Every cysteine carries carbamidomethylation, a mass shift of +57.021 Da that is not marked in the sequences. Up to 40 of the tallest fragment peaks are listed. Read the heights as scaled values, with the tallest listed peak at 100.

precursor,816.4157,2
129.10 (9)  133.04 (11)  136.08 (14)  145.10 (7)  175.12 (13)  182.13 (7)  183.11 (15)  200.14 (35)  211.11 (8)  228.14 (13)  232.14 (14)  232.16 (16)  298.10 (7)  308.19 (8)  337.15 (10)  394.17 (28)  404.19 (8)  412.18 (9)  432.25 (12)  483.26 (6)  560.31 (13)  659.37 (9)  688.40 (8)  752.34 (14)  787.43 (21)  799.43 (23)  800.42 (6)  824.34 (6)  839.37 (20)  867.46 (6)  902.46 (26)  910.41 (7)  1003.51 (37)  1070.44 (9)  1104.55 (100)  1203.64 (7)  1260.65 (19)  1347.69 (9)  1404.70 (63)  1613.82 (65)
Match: QVGSGVTTDQVQAE[Methyl]AK
Probability correct: 50%
Not ruled out: QVGSGVTTDQVQAEAK[Methyl] (25%); anything else (25%)
Positional isomers that this scan does not fully resolve.
Measured neutral mass: 1630.817 Da
Fragment matches for the leading candidate: y1-H2O = 129.10, a2 = 200.14, b2-NH3 = 211.11, b2 = 228.14, b5-NH3 = 412.18, y4 = 432.25, y5 = 560.31, y6 = 659.37, y7 = 787.43, y8 = 902.46, y9 = 1003.51, y10 = 1104.55, y11 = 1203.64, y12 = 1260.65, y13 = 1347.69, y14 = 1404.70

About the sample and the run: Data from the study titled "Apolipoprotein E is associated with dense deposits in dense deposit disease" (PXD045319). The sample was sourced from Homo sapiens. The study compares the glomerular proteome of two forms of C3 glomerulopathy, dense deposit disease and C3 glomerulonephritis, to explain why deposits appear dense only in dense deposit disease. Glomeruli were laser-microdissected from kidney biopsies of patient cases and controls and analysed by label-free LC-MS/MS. Experimental condition: material: laser-microdissected glomeruli (FFPE kidney biopsy). Cleavage enzyme: trypsin.